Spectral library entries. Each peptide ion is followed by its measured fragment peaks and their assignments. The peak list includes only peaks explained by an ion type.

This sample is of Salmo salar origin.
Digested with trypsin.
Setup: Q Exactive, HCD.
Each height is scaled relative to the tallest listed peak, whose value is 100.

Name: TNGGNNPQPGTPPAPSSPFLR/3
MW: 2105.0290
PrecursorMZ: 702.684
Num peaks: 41
101.071 3 Imm-Q
120.081 5 Imm-F
141.103 7 PA-CO internal
155.082 9 PG internal
157.097 2 PS-CO internal
159.076 4 GT internal
167.118 4 PP-CO internal
169.098 9 PA internal
171.113 4 TP-CO internal
172.072 3 NG internal
175.119 10 y1
181.097 15 TP-H2O internal
185.093 4 PS internal
195.113 9 PP internal
198.085 2 b2-H2O
199.108 4 TP internal
212.103 4 NP internal
216.098 7 b2
226.119 17 PQ internal
238.119 8 PGT-H2O internal
256.129 8 PGT internal
266.151 13 PPA internal
310.179 4 y5 2+
343.137 4 NGGN internal
402.225 20 y7 2+
437.742 4 y8 2+
486.273 8 y9 2+
515.299 3 y4-NH3
532.324 4 y4
534.797 100 y10 2+
541.201 10 b6-NH3
558.227 5 b6
576.316 5 y11-H2O 2+
653.350 3 y13-H2O 2+
706.389 6 y6
765.325 3 b8-H2O
783.335 8 b8
803.440 33 y7
874.480 9 y8
971.533 28 y9
1068.586 11 y10
Est. probability: 99%

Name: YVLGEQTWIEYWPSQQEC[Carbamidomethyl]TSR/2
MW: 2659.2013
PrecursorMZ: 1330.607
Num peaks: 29
136.076 25 Imm-Y
159.092 8 Imm-W
175.119 7 y1
187.072 7 GE internal
212.102 5 QT-H2O internal
230.113 6 QT internal
235.145 20 a2
240.099 5 EQ-H2O internal
258.109 5 EQ internal
262.152 6 y2
263.139 24 b2
297.118 6 GEQ-H2O internal
300.157 14 LGE internal
315.130 12 GEQ internal
363.196 5 y3
376.224 5 b3
428.212 6 LGEQ internal
523.229 9 y4
652.274 12 y5
690.342 6 b6
780.328 10 y6
791.388 5 b7
977.474 6 b8
995.426 8 y8
1092.473 100 y9
1278.557 27 y10
1441.604 14 y11
1570.640 11 y12
1683.720 13 y13
Est. probability: 99%

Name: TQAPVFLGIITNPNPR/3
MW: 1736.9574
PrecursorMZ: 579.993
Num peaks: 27
101.072 10 Imm-Q
120.081 23 Imm-F
158.094 6 y1-NH3
175.119 21 y1
212.103 14 b2-H2O
230.112 42 b2
255.145 26 y2-NH3
268.164 7 APV internal
272.172 21 y2
301.149 16 b3
344.196 15 PVF internal
369.187 7 y3-NH3
466.243 7 y4-NH3
483.268 100 y4
514.302 8 PVFLG internal
597.310 44 y5
626.326 6 b6-H2O
644.342 30 b6
698.356 90 y6
796.428 11 b8-H2O
811.439 40 y7
814.442 28 b8
909.510 6 b9-H2O
924.524 7 y8
927.518 10 b9
964.520 6 y9-NH3
981.553 19 y9
Est. probability: 99%

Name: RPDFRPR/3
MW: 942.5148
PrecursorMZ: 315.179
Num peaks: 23
112.087 7 Imm-R-NH3
120.081 16 Imm-F
136.589 2 y2 2+
157.109 3 y1-H2O
158.093 2 y1-NH3
175.119 13 y1
206.127 1 y3-NH3 2+
213.087 2 PD internal
236.151 2 b2-H2O
237.135 2 b2-NH3
254.161 5 b2
255.145 4 y2-NH3
272.172 19 y2
279.661 4 y4-NH3 2+
288.175 100 y4 2+
304.177 3 FR internal
336.683 1 b5 2+
337.178 1 y5-NH3 2+
351.176 3 b3-H2O
352.162 3 b3-NH3
369.188 17 b3
394.214 5 y6 2+
411.248 4 y3-NH3
Est. probability: 99%

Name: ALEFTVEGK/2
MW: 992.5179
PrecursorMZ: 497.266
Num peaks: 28
102.055 4 Imm-E
120.081 5 Imm-F
129.102 9 y1-H2O
130.086 2 y1-NH3
147.112 3 y1
157.134 100 a2
173.129 3 TV-CO internal
185.128 33 b2
201.123 5 TV internal
204.134 22 y2
215.139 5 LE-CO internal
229.119 2 VE internal
231.112 6 FT-H2O internal
243.133 4 LE internal
249.123 5 FT internal
259.108 2 EF-H2O internal
277.118 2 EF internal
314.171 3 b3
315.166 19 y3-H2O
333.178 16 y3
360.156 8 EFT-H2O internal
378.166 4 EFT internal
432.245 9 y4
477.237 2 EFTV internal
533.293 10 y5
680.361 21 y6
791.388 4 y7-H2O
809.404 22 y7
Est. probability: 99%